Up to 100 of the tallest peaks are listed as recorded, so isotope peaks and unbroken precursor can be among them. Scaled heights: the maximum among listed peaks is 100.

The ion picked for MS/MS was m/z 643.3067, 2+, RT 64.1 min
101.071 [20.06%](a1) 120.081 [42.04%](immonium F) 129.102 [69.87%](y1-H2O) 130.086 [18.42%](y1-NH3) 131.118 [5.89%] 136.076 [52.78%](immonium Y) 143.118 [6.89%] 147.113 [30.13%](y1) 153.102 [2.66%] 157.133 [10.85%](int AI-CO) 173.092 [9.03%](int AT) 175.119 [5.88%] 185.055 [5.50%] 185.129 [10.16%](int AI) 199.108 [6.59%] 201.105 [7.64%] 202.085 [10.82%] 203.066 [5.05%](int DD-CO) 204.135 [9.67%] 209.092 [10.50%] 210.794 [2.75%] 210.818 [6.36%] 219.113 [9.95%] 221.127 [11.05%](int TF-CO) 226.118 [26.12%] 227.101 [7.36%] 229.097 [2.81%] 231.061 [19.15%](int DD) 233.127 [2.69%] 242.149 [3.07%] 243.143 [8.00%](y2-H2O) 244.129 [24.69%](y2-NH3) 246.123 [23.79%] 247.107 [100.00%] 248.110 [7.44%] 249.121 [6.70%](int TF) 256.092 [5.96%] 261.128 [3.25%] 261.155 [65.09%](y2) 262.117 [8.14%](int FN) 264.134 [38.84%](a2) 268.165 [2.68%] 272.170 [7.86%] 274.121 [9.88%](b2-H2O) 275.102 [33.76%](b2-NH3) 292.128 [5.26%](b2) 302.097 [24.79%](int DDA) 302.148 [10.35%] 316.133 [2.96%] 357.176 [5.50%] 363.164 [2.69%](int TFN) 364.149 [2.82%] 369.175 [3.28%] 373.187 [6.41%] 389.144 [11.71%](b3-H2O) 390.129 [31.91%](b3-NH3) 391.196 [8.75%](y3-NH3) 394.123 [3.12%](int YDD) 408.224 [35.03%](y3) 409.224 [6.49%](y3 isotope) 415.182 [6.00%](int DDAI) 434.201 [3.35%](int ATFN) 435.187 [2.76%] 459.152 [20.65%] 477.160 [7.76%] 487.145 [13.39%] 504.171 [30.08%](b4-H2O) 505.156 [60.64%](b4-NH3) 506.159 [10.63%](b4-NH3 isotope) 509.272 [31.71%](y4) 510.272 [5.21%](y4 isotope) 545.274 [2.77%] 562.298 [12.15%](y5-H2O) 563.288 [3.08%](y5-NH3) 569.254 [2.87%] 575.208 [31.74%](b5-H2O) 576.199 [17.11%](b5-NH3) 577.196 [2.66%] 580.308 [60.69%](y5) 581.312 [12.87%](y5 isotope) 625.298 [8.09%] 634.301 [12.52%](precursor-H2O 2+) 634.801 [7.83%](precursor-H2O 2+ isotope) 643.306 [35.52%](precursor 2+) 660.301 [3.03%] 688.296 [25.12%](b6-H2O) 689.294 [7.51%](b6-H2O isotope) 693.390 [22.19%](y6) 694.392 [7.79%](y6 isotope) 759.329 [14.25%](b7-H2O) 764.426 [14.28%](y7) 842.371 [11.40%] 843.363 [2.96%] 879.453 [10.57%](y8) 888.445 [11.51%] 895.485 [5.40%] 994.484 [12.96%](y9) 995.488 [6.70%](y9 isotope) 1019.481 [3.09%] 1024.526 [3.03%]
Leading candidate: QYDDAIATFNK
Assignment confidence: very high
Runners-up: none
Calculated monoisotopic mass: 1284.5986 Da | Explained intensity: 72% | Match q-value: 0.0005

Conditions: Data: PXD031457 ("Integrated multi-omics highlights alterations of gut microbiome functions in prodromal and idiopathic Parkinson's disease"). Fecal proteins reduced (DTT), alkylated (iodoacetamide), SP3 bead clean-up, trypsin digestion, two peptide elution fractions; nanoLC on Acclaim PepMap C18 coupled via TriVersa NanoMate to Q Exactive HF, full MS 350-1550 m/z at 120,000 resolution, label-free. Sample details: organism: human gut metagenome; material: feces; clinical group: idiopathic REM sleep behaviour disorder. Digestion of the proteins employed trypsin. Acquisition instrument: Q Exactive HF.